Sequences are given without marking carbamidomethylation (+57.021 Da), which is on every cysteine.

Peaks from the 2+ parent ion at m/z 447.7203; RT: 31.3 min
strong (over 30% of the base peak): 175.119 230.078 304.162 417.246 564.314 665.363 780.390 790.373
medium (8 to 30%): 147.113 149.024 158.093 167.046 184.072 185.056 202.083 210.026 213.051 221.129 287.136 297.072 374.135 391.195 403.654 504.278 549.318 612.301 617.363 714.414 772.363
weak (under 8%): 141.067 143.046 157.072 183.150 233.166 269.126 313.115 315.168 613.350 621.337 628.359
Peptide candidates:
  NDTFIER (99%)
Mods: none; Chemical formula: C38H59N11O14; Mass error: +2.0 ppm; Source protein: Putative ABC transporter (CrMRP2, Q50JT7); Position in protein: 25-31; Species: Chlamydomonas reinhardtii
Fragment ions:
175.12 y1 +R
304.16 y2 +E
417.25 y3 +I
564.31 y4 +F
665.36 y5 +T
780.39 y6 +D
230.08 b2 +ND
158.09 y1-NH3
287.14 y2-NH3
213.05 b2-NH3
313.12 b3-H2O
202.08 a2

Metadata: Source species: Chlamydomonas reinhardtii. Protease: trypsin. The mass spectrometer used for acquisition was Orbitrap Exploris 480.